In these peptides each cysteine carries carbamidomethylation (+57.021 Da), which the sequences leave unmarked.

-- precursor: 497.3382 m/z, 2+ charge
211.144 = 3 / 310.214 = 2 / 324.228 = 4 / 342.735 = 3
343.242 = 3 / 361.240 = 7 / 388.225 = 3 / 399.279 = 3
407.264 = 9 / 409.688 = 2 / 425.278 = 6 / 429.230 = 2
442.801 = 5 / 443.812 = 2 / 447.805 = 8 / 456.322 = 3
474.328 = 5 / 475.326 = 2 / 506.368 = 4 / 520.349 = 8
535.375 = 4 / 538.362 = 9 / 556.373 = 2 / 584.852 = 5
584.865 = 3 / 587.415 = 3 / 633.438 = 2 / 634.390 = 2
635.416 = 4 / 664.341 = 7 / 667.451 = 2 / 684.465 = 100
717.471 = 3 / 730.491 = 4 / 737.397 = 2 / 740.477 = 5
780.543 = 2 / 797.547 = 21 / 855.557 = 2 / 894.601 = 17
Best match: VPLPLLTIK
Confidence in the match: tentative, 50%
Alternative assignments: VPLPIITIK - tentative, 50%
I/L variants: identical fragment masses.
Fragment ions (top candidate): internal PL 211.144, b3 310.214, internal LPL 324.228, y6^2 342.735, y3 361.240, y7^2 399.279, b4 407.264, internal PLLT 425.278, y8^2 447.805, y4-H2O 456.322, y4 474.328, b5 520.349, internal PLLTI 538.362, y5 587.415, b6 633.438, internal PLPLLT 635.416, y6 684.465, y7 797.547, y8 894.601

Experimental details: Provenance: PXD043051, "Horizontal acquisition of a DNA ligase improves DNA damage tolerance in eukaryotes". The sample was prepared from Adineta vaga. Experimental condition: material: whole animal soluble protein extract. Proteins were digested with trypsin. Acquisition was done on timsTOF Pro.